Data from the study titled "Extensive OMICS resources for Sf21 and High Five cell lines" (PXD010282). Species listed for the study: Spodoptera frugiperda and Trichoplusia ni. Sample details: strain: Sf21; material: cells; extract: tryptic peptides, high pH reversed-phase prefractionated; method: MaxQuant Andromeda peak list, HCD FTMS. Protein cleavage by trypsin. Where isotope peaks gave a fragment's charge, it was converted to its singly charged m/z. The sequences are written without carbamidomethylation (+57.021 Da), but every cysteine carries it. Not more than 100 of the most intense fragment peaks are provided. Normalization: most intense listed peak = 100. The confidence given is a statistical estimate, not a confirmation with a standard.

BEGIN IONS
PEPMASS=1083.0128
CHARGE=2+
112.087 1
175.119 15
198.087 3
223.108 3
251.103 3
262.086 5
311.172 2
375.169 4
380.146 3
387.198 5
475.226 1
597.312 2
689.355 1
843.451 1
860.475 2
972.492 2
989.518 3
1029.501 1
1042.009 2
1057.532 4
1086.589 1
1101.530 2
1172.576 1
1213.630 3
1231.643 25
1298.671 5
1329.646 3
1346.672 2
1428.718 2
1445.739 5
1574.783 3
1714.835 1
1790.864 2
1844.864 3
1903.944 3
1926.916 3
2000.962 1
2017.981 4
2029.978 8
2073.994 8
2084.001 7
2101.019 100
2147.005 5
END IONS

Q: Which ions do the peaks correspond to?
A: Imm-R-NH3 112.087, y1 175.119, b2-CH4SO 198.087, b2 262.086, b3-CH4SO 311.172, b3 375.169, y3 387.198, y5-NH3 597.312, y7-NH3 843.451, y7 860.475, y8-NH3 972.492, y8 989.518, y9-NH3 1101.530, y10-H2O 1213.630, y10 1231.643, y11-NH3 1329.646, y11 1346.672, y12-NH3 1428.718, y12 1445.739, y13 1574.783, b15-CH4SO 1714.835, y15 1790.864, y16 1903.944, b17-CH4SO 1926.916, y17-NH3 2000.962, y17 2017.981

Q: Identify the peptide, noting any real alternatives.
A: M(ox)NLSEEVDLEEFVARPDR
Probability correct: 99%

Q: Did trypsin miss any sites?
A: Zero missed sites.

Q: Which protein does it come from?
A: 26S proteasome regulatory subunit 6B (LOC118281902, A0A9R0DKM2, Spodoptera frugiperda), residues 349 to 366; number of other genes with the same peptide: 1.

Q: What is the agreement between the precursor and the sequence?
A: By calculation the m/z is 1083.0126, which means an error of +0.2 ppm.